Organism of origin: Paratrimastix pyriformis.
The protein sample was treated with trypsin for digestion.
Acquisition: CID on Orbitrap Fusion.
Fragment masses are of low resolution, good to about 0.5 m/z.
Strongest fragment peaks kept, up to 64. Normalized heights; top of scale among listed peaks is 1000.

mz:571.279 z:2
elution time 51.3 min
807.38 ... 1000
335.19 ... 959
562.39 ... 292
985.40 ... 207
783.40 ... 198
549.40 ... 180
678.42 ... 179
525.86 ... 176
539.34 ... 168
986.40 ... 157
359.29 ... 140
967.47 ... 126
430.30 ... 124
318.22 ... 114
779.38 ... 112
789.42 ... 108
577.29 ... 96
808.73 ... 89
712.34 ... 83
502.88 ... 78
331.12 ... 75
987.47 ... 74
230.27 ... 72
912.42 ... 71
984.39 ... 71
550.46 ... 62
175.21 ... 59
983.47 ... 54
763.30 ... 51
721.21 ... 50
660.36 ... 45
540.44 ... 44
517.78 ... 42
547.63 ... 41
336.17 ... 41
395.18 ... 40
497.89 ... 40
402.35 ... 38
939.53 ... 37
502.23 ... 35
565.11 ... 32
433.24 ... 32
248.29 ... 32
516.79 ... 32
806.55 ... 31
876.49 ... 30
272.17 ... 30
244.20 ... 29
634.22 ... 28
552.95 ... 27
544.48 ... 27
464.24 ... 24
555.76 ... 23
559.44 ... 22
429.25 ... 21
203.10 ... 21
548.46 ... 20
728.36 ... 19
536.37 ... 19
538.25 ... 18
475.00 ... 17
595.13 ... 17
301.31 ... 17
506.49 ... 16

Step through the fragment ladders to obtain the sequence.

Precursor: m/z 571.279; charge: 2+; neutral mass: 1140.543 Da.

y ladder as read from the C-terminus, with water plus a proton (19.018) as the base:
y1 175.21: +156.19 = R
y2 335.19: +159.98 = C(+57.02)
y3 464.24: +129.05 = E
y5 712.34: +248.10 = possibly F + T, or M(+15.99) + T
y6 783.40: +71.06 = A
Intact peptide (MH+) less the final y ion: 358.15 = E with the terminal +229.16

b ions in order from the N-terminus, measured from a proton (1.007):
b1 359.29: +358.28 = E with the terminal +229.16
b2 430.30: +71.01 = A
b3 577.29: +146.99 = F
b4 678.42: +101.13 = T
b5 807.38: +128.96 = E
b6 967.47: +160.09 = C(+57.02)
Spacing between the final b ion and MH+ minus water: 156.07 = R

Record: peptide (+229.16)-EAFTEC(+57.02)R, matched; mass 1140.544 Da, calculated.

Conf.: 0.99
Fragment annotation:
ion	m/z
y1	175.21
y2-NH3	318.22
y2	335.19
b1	359.29
a2	402.35
b2	430.30
y3	464.24
a3	549.40
b3-H2O	559.44
precursor-H2O^2+	562.39
b3	577.29
b4-H2O	660.36
b4	678.42
y5	712.34
y6	783.40
b5-H2O	789.42
b5	807.38
a6	939.53
b6	967.47